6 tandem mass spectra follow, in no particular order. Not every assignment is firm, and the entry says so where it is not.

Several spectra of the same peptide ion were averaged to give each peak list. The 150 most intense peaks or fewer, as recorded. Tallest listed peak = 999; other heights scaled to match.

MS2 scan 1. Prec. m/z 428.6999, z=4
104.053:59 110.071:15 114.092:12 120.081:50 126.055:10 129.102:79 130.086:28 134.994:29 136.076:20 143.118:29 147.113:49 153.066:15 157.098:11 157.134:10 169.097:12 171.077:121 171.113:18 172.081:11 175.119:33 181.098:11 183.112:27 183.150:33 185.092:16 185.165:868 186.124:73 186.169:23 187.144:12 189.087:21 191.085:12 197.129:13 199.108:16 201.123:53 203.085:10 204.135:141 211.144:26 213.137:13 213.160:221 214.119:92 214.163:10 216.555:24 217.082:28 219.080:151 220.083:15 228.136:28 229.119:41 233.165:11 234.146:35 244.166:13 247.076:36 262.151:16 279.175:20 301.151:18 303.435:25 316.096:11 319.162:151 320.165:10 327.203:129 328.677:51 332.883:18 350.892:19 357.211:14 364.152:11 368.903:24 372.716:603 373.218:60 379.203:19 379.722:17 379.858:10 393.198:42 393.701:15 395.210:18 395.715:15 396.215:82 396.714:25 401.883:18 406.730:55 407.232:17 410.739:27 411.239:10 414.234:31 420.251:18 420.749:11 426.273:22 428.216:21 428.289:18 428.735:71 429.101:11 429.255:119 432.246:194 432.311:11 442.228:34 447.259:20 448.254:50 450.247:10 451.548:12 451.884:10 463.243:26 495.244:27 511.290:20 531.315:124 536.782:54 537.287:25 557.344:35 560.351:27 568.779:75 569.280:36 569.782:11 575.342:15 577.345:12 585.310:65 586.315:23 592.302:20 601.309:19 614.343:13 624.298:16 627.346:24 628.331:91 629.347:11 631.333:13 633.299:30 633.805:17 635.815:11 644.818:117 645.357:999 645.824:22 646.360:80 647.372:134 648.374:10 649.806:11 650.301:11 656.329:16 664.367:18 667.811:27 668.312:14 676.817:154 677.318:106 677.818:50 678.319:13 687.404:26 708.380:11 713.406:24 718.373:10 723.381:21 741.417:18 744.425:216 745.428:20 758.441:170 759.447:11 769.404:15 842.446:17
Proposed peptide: IDMSEFM[+15.9949]EKHSVSR (0.90)
Protein's organism: Escherichia coli
Matched peaks: 676.817 y11²⁺, 644.818 y11-CH4SO²⁺, 677.318 y11²⁺ isotope, 568.779 y9²⁺, 585.310 y5, 104.053 Imm-M, 536.782 y9-CH4SO²⁺, 201.123 a2, 448.254 y4, 120.081 Imm-F, 677.818 y11²⁺ 2nd isotope, 229.119 b2, 569.280 y9²⁺ isotope, 175.119 y1, 633.299 y10²⁺, 495.244 y8²⁺, 667.811 y11-H2O²⁺, 463.243 y8-CH4SO²⁺, 537.287 y9-CH4SO²⁺ isotope, 713.406 y6, 586.315 y5 isotope, 601.309 y10-CH4SO²⁺, 842.446 y7, 633.805 y10²⁺ isotope, 624.298 y10-H2O²⁺, 262.151 y2, 110.071 Imm-H, 668.312 y11-H2O²⁺ isotope, 357.211 y6²⁺, 678.319 y11²⁺ 3rd isotope, 451.548 y11³⁺, 569.782 y9²⁺ 2nd isotope, 451.884 y11³⁺ isotope

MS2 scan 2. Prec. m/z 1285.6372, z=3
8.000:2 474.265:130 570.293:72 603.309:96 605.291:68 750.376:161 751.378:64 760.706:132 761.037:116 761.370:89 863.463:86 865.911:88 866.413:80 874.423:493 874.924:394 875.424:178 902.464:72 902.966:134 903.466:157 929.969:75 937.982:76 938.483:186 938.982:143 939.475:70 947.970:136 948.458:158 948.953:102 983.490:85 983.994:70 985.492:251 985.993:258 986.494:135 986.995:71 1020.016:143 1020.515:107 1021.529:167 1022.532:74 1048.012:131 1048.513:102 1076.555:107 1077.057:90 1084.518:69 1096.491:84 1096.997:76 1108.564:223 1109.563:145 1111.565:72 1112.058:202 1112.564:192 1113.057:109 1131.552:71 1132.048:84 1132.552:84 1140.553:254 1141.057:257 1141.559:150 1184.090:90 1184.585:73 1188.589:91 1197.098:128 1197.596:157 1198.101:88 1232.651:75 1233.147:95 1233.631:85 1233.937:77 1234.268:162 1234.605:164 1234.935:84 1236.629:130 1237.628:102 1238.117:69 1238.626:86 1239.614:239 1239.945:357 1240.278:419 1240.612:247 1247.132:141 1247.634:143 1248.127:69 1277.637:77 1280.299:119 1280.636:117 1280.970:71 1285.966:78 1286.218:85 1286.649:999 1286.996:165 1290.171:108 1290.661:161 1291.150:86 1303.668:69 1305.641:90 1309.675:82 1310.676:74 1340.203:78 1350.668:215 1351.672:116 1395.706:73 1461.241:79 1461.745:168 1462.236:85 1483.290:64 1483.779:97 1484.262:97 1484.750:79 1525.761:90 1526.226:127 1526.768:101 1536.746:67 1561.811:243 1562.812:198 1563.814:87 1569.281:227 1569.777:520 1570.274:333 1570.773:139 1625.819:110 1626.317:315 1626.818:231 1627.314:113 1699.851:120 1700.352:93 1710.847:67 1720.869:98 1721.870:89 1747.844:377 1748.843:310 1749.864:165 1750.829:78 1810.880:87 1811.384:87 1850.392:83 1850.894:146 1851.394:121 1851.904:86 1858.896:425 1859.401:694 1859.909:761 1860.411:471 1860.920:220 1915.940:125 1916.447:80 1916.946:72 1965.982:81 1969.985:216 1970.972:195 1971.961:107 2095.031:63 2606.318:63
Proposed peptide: IENTFLSEDQVDQLALYAPQATVN[+0.9840]RIDN[+0.9840]YEVVGK (0.90)
Protein's organism: Escherichia coli
Matched peaks: 1569.777 y28²⁺ isotope, 1570.274 y28²⁺ 2nd isotope, 1626.317 y29²⁺ isotope, 1561.811 y14-H2O, 1626.818 y29²⁺ 2nd isotope, 1569.281 y28²⁺, 1562.812 y14-H2O isotope, 938.483 y17²⁺, 1461.745 y26²⁺ isotope, 1290.661 y23²⁺ isotope, 903.466 y16²⁺ isotope, 938.982 y17²⁺ isotope, 1020.016 y18²⁺, 1570.773 y28²⁺ 3rd isotope, 902.966 y16²⁺, 1627.314 y29²⁺ 3rd isotope, 1625.819 y29²⁺, 1290.171 y23²⁺, 1076.555 y19²⁺, 1020.515 y18²⁺ isotope, 1233.147 y22²⁺ isotope, 1077.057 y19²⁺ isotope, 1525.761 y27²⁺, 1563.814 y14-H2O 2nd isotope, 1291.150 y23²⁺ 2nd isotope, 1462.236 y26²⁺ 2nd isotope, 1233.631 y22²⁺ 2nd isotope, 1461.241 y26²⁺, 929.969 y17-NH3²⁺, 1232.651 y22²⁺, 939.475 y17²⁺ 2nd isotope, 605.291 b5

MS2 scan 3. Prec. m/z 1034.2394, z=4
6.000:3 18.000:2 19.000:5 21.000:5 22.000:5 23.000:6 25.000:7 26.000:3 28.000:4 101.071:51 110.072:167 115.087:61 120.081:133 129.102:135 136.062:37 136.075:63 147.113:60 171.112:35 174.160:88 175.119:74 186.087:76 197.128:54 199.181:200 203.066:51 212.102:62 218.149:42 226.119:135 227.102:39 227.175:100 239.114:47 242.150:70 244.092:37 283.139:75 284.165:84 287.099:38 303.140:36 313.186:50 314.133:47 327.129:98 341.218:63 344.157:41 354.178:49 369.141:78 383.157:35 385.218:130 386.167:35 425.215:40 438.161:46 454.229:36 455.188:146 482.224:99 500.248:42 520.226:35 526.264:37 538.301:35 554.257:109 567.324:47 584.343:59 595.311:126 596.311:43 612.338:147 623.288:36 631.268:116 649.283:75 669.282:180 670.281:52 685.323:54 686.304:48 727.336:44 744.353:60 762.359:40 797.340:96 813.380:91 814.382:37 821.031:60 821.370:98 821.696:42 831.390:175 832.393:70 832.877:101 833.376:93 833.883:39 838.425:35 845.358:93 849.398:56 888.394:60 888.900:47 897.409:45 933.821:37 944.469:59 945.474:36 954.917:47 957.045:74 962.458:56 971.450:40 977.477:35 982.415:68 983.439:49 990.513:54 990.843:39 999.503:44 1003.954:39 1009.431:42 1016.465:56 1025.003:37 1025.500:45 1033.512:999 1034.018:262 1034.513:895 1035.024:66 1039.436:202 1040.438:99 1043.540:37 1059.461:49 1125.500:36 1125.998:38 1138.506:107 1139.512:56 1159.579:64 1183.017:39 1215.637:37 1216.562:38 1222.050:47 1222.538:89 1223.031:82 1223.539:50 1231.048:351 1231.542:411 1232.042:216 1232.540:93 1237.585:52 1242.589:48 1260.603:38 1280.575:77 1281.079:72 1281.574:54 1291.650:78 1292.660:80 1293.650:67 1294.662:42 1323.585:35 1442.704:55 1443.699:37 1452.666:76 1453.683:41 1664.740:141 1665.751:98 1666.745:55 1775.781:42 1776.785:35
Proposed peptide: IINN[+0.9840]GVPESSFTLSIVPN[+0.9840]DQVDQPDSQVVGHC[+57.0215]ANDTHK (0.95)
Protein's organism: Escherichia coli
Matched peaks: 1039.436 y9, 199.181 a2, 110.072 Imm-H, 612.338 b6, 1664.740 y15, 129.102 y1-H2O, 120.081 Imm-F, 385.218 y3, 595.311 b6-NH3, 1138.506 y10, 832.877 y15²⁺, 227.175 b2, 1040.438 y9 isotope, 1665.751 y15 isotope, 833.376 y15²⁺ isotope, 845.358 y7, 1222.538 y22-H2O²⁺, 284.165 y2, 1223.031 y22-H2O²⁺ isotope, 1452.666 y13, 649.283 PESSFT internal, 982.415 y8, 1159.579 b11, 341.218 b3, 888.394 y16-NH3²⁺, 147.113 y1, 584.343 a6, 1139.512 y10 isotope, 1442.704 b14-H2O, 1666.745 y15 2nd isotope, 685.323 y6, 1237.585 y11, 101.071 Imm-Q, 1223.539 y22-H2O²⁺ 2nd isotope, 1059.461 y19-NH3²⁺, 1242.589 b12-H2O, 888.900 y16-NH3²⁺ isotope, 314.133 PES internal, 596.311 b6-NH3 isotope, 500.248 y4, 1775.781 y16-NH3, 1453.683 y13 isotope, 1003.954 y18²⁺, 1183.017 y21²⁺, 833.883 y15²⁺ 2nd isotope, 287.099 NN[+0.9840]G internal, 1260.603 b12, 1125.998 y20²⁺ isotope, 1443.699 b14-H2O isotope, 1125.500 y20²⁺, 520.226 y9²⁺, 1776.785 y16-NH3 isotope, 386.167 NN[+0.9840]GV internal, 838.425 b8

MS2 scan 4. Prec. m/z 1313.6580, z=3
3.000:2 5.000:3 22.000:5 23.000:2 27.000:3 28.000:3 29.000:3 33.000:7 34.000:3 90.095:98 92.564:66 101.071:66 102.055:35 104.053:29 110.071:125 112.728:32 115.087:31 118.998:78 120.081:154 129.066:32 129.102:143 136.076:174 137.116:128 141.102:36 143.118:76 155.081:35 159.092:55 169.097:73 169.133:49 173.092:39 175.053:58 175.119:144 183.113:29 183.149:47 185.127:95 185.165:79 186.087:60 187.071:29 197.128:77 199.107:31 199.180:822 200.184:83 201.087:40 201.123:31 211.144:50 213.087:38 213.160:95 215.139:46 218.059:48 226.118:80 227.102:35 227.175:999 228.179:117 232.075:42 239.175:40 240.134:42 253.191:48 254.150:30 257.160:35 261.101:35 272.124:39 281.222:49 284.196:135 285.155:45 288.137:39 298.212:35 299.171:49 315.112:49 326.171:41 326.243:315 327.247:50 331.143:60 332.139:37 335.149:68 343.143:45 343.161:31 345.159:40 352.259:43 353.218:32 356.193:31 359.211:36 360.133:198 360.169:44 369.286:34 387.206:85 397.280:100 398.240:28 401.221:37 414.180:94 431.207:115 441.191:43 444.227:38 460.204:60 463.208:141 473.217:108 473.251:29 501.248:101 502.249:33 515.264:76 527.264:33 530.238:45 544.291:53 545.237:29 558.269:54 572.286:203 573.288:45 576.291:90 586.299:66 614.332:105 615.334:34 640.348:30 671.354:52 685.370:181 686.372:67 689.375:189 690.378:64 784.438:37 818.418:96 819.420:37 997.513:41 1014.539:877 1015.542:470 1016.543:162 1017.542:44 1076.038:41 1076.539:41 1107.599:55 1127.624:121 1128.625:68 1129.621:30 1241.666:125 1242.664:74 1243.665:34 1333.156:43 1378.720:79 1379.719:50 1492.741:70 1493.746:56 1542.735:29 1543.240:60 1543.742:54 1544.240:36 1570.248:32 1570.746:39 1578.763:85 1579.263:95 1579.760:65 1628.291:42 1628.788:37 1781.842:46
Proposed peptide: IIVACGGAVATSTMAAEEIKELC[+57.0215]QNHNIPVELIQC[+57.0215]R (0.99)
Protein's organism: Escherichia coli
Matched peaks: 227.175 b2, 1014.539 y8, 199.180 a2, 1015.542 y8 isotope, 326.243 b3, 689.375 y5, 685.370 b8, 1016.543 y8 2nd isotope, 175.119 y1, 463.208 y3, 284.196 IVA internal, 1241.666 y10, 110.071 Imm-H, 1127.624 y9, 228.179 b2 isotope, 614.332 b7, 397.280 b4, 818.418 y6, 213.160 IV internal, 576.291 y4, 387.206 IVAC internal, 200.184 a2 isotope, 185.165 IV-CO internal, 1378.720 y11, 197.128 PV internal, 515.264 LIQC[+57.0215] internal, 1242.664 y10 isotope, 335.149 y2, 1128.625 y9 isotope, 686.372 b8 isotope, 101.071 Imm-Q, 690.378 y5 isotope, 1543.240 y26²⁺ isotope, 186.087 GGA internal, 331.143 VACG internal, 175.053 AC internal, 1543.742 y26²⁺ 2nd isotope, 327.247 b3 isotope, 1379.719 y11 isotope, 211.144 IP internal, 169.133 PV-CO internal, 299.171 GAVA internal, 218.059 CGG internal, 183.149 IP-CO internal, 285.155 GGAV internal, 1017.542 y8 3rd isotope, 232.075 ACG internal, 997.513 y8-NH3, 1076.539 y17²⁺ isotope, 1076.038 y17²⁺, 326.171 PVE internal, 201.087 AE internal, 272.124 AAE internal, 173.092 AT internal, 819.420 y6 isotope, 784.438 b9, 1544.240 y26²⁺ 3rd isotope, 102.055 Imm-E, 155.081 AT-H2O internal, 1243.665 y10 2nd isotope, 615.334 b7 isotope, 369.286 a4, 129.066 GA internal, 1129.621 y9 2nd isotope, 104.053 Imm-M, 1542.735 y26²⁺

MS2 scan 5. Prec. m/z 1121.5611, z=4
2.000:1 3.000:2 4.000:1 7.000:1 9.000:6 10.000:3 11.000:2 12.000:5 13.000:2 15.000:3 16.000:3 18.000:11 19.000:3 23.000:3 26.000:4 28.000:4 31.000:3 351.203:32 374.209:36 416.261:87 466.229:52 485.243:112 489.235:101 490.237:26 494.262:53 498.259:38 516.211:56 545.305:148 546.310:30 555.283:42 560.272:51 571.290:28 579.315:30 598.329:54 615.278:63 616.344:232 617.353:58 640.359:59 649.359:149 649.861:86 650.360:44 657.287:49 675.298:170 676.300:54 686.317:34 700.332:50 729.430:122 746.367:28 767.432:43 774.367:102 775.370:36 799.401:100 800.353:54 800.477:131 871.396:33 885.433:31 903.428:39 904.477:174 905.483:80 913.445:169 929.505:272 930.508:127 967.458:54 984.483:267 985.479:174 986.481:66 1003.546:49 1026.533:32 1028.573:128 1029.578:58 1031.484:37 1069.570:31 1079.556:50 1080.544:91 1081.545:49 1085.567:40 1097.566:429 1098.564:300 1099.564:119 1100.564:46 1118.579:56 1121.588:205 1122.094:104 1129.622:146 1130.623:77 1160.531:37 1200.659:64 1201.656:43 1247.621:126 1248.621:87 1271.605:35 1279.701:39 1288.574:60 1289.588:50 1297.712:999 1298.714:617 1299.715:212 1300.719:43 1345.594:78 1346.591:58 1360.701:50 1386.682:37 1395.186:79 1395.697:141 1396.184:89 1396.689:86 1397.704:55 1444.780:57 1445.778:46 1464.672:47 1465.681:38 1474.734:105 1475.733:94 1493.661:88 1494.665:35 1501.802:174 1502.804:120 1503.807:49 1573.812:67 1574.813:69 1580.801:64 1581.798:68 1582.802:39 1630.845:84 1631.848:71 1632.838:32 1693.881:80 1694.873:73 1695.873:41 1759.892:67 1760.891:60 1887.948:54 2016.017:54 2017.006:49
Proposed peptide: IAPASMEVNALPSIADIPLYDADVQ[+0.9840]QEEGFPATVEALAEQIR (0.80) or IAPASMEVNALPSIADIPLYDADVQQ[+0.9840]EEGFPATVEALAEQIR (0.15)
Protein's organism: Escherichia coli
Matched peaks for the first candidate: 1297.712 y12, 1298.714 y12 isotope, 1097.566 b11, 1098.564 b11 isotope, 929.505 y8, 984.483 b10, 616.344 y5, 1299.715 y12 2nd isotope, 985.479 b10 isotope, 1501.802 y14, 675.298 PLYDAD internal, 913.445 b9, 649.359 y12²⁺, 545.305 y4, 1129.622 y10, 1028.573 y9, 930.508 y8 isotope, 729.430 y6, 1502.804 y14 isotope, 1099.564 b11 2nd isotope, 489.235 PLYD internal, 799.401 b8, 1080.544 b11-NH3, 416.261 y3, 649.861 y12²⁺ isotope, 1630.845 y15, 1693.881 b17, 1130.623 y10 isotope, 1694.873 b17 isotope, 1631.848 y15 isotope, 1581.798 b16 isotope, 1759.892 y16, 986.481 b10 2nd isotope, 1200.659 y11, 1580.801 b16, 615.278 PASMEV internal, 1760.891 y16 isotope, 640.359 y12-H2O²⁺, 617.353 y5 isotope, 1029.578 y9 isotope, 1444.780 y13, 516.211 PASME internal, 967.458 b10-NH3, 598.329 y5-H2O, 1887.948 y17, 676.300 PLYDAD internal isotope, 560.272 PLYDA internal, 1079.556 b11-H2O, 700.332 b7, 1081.545 b11-NH3 isotope, 1503.807 y14 2nd isotope, 1445.778 y13 isotope, 1100.564 b11 3rd isotope, 650.360 y12²⁺ 2nd isotope, 1300.719 y12 3rd isotope, 1201.656 y11 isotope, 1695.873 b17 2nd isotope, 1582.802 b16 2nd isotope, 1279.701 y12-H2O, 498.259 PATVE internal, 1386.682 y25-H2O²⁺, 374.209 PLY internal, 1632.838 y15 2nd isotope, 1069.570 a11, 546.310 y4 isotope, 571.290 b6, 490.237 PLYD internal isotope

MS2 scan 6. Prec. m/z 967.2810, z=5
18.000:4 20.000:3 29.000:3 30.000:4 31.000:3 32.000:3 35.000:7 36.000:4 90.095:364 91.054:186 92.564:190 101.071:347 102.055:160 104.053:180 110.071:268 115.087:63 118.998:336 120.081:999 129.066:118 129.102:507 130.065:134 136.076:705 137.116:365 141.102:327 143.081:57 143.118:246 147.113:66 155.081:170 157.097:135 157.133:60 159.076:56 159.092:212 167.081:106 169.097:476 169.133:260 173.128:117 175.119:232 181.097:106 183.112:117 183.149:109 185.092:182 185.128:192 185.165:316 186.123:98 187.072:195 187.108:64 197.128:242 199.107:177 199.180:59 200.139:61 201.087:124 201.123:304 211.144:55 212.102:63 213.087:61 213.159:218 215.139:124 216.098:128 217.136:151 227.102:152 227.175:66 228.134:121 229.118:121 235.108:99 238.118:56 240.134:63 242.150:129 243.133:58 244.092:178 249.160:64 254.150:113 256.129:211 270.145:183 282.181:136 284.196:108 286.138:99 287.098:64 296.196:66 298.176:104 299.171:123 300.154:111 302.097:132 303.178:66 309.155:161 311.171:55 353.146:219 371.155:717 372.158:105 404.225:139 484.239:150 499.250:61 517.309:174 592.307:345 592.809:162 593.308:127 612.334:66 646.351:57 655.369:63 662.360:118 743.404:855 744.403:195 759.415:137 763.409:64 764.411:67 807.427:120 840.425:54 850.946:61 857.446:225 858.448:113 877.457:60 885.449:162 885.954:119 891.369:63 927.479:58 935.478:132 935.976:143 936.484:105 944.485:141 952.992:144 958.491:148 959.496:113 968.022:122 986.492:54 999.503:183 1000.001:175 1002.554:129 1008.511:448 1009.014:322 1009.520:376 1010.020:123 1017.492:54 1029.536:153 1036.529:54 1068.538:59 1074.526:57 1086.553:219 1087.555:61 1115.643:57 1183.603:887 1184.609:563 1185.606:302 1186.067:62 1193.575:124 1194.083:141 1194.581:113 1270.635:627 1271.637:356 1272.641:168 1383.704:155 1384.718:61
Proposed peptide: IVNDGIKYVIGHLCSSSTQPASDIYEDEGILMISPGATNPELTQR (0.90)
Protein's organism: Escherichia coli
Matched peaks: 1183.603 y11, 743.404 y6, 371.155 PASD internal, 136.076 Imm-Y, 1270.635 y12, 1184.609 y11 isotope, 1008.511 b19²⁺, 1009.520 b19²⁺ 2nd isotope, 1271.637 y12 isotope, 101.071 Imm-Q, 592.307 y11²⁺, 1009.014 b19²⁺ isotope, 185.165 a2, 1185.606 y11 2nd isotope, 110.071 Imm-H, 175.119 y1, 857.446 y7, 1086.553 y10, 213.159 b2, 256.129 PAS internal, 744.403 y6 isotope, 999.503 b19-H2O²⁺, 104.053 Imm-M, 1000.001 b19-H2O²⁺ isotope, 517.309 y4, 1272.641 y12 2nd isotope, 592.809 y11²⁺ isotope, 102.055 Imm-E, 1029.536 y9, 484.239 PASDI internal, 958.491 y8, 935.976 b18-H2O²⁺ isotope, 1194.083 b23²⁺ isotope, 944.485 b18²⁺, 404.225 y3, 935.478 b18-H2O²⁺, 302.097 DEG internal, 1002.554 b9, 593.308 y11²⁺ 2nd isotope, 1193.575 b23²⁺, 1010.020 b19²⁺ 3rd isotope, 959.496 y8 isotope, 858.448 y7 isotope, 1194.581 b23²⁺ 2nd isotope, 300.154 EGI internal, 284.196 GIL internal, 936.484 b18-H2O²⁺ 2nd isotope, 372.158 PASD internal isotope, 298.176 ISP internal, 286.138 DGI internal, 303.178 y2, 612.334 b6, 763.409 b14²⁺, 287.098 NDG internal, 655.369 b12²⁺, 1087.555 y10 isotope, 499.250 b5, 1068.538 y10-H2O, 1115.643 b10, 646.351 y5, 238.118 PAS-H2O internal, 840.425 y7-NH3

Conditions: The sample was prepared from Escherichia coli. Peptides were fragmented with HCD.